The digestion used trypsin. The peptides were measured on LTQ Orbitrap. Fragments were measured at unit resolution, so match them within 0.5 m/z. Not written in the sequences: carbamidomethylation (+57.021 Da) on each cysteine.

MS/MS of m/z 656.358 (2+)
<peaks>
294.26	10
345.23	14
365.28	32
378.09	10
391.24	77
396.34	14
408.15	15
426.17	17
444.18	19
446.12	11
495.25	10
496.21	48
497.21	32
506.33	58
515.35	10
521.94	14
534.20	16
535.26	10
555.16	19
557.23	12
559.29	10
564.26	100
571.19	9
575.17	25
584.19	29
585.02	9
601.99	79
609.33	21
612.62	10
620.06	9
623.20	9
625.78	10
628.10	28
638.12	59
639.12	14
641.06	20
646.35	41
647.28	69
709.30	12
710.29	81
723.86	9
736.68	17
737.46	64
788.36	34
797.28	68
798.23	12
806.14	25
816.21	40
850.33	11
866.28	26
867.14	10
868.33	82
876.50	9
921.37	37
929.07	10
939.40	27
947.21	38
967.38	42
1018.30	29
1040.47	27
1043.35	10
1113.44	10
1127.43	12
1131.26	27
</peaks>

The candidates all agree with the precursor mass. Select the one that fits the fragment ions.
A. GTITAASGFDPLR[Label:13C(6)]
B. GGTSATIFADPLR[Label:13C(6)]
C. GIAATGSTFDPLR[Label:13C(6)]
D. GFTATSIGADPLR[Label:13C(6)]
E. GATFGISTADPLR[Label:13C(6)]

Choice A, GTITAASGFDPLR[Label:13C(6)].

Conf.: 99%
Peak assignments: 294.26 = y2; 391.24 = y3; 506.33 = y4; 710.29 = y6; 797.28 = y7; 868.33 = y8; 939.40 = y9; 1040.47 = y10; 444.18 = b5; 515.35 = b6; 806.14 = b9; 921.37 = b10; 1018.30 = b11; 850.33 = y8-H2O; 426.17 = b5-H2O; 584.19 = b7-H2O; 788.36 = b9-H2O; 1113.44 = b12-H2O; 345.23 = a4; 647.28 = precursor-H2O^2; 585.02 = b7-H2O 13C; 798.23 = y7 13C